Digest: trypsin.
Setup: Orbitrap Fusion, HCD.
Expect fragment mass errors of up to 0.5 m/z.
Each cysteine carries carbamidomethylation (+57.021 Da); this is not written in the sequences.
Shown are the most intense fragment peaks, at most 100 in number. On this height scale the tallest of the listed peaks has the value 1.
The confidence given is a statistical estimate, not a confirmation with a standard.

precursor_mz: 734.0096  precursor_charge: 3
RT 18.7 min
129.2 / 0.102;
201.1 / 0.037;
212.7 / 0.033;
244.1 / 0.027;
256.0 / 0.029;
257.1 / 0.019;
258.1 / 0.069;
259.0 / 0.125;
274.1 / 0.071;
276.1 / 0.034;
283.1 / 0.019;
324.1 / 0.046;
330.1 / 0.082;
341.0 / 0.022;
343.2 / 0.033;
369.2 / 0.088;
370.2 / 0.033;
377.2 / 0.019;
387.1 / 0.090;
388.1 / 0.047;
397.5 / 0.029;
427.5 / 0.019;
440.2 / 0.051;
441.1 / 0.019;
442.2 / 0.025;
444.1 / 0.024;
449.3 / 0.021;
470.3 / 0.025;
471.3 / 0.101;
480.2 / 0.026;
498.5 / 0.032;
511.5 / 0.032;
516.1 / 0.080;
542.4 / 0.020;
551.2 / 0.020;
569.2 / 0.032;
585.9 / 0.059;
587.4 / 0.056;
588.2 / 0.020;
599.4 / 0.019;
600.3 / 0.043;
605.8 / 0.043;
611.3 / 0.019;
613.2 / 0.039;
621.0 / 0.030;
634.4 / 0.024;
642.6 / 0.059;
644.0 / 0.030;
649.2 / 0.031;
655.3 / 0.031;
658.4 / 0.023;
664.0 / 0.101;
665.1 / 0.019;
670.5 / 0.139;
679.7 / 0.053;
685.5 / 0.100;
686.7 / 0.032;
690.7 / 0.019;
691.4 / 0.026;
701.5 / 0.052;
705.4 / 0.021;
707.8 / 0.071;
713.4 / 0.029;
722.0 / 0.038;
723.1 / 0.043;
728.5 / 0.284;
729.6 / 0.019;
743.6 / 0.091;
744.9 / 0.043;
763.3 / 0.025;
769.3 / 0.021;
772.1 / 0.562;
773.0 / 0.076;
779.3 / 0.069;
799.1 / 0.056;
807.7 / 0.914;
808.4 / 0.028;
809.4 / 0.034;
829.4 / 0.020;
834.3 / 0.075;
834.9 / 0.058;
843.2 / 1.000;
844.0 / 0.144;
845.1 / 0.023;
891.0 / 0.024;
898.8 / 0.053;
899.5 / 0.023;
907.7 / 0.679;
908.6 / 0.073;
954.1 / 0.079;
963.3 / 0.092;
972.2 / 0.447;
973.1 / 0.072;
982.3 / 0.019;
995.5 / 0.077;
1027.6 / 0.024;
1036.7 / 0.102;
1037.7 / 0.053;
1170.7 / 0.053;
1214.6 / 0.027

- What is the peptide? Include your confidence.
    GAEEEAASERPGGEETEARPK [high, 99%]

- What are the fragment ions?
  244.1 = y2 | 471.3 = y4 | 600.3 = y5 | 701.5 = y6 | 585.9 = y11++ | 664.0 = y12++ | 728.5 = y13++ | 772.1 = y14++ | 807.7 = y15++ | 843.2 = y16++ | 907.7 = y17++ | 972.2 = y18++ | 1036.7 = y19++ | 258.1 = b3 | 387.1 = b4 | 516.1 = b5 | 658.4 = b7 | 369.2 = b4-H2O | 569.2 = b6-H2O | 129.2 = b2 or y1-H2O | 963.3 = y18-H2O++ or y18-NH3++

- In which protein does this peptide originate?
  ATP-dependent Clp protease ATP-binding subunit ClpA (clpA, A0A1S1P5W2), residues 157 to 177.